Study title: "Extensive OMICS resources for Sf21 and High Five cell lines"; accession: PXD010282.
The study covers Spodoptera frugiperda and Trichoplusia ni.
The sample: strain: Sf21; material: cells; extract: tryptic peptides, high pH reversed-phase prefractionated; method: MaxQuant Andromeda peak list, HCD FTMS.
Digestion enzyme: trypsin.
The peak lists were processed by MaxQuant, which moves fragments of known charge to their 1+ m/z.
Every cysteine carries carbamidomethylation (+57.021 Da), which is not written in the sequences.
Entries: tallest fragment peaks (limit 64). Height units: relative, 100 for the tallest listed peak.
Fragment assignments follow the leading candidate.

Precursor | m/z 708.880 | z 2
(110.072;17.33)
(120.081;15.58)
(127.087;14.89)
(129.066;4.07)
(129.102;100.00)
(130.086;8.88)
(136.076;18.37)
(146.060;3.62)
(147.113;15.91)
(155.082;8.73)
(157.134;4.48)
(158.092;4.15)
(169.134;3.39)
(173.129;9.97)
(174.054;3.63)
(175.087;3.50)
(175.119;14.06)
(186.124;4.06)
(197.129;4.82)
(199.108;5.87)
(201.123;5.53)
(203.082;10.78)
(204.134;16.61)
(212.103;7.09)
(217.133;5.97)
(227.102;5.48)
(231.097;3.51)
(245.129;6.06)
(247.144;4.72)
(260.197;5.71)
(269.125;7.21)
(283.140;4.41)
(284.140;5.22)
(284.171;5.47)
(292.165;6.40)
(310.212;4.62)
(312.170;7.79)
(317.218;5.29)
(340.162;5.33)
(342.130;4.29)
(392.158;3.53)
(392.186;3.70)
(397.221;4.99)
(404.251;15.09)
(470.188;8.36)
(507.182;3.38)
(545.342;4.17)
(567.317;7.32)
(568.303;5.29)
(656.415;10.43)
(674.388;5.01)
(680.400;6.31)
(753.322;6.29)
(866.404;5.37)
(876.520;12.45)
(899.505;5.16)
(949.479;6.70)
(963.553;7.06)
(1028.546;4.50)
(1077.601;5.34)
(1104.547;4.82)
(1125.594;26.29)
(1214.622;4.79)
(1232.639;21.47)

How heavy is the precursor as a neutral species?
First m/z − 1.00728, then × 2: 1415.745 Da.

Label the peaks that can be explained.
147.113 [y1] | 204.134 [y2] | 317.218 [y3] | 404.251 [y4] | 567.317 [y5] | 680.400 [y6] | 876.520 [y8] | 963.553 [y9] | 1077.601 [y10] | 155.082 [b2] | 269.125 [b3] | 340.162 [b4] | 129.102 [y1-18] | 130.086 [y1-17] | 186.124 [y2-18] | 127.087 [a2] | 283.140 [int PNA] | 310.212 [int PVL] | 136.076 [Imm-Y]

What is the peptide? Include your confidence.
  GPNANSPVLYSIGK | 99%

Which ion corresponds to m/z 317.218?
The peak at m/z 317.218 belongs to y3, i.e. the last 3 residues (IGK), charge 1+.

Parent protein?
Choline transporter-like protein (SFRICE_001396, A0A2H1V4Z1, Spodoptera frugiperda), residues 442 to 455 (other genes whose proteins hold it: 1).

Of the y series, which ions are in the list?
y1, y2, y3, y4, y5, y6, y8, y9 and y10.

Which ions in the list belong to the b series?
b2, b3 and b4.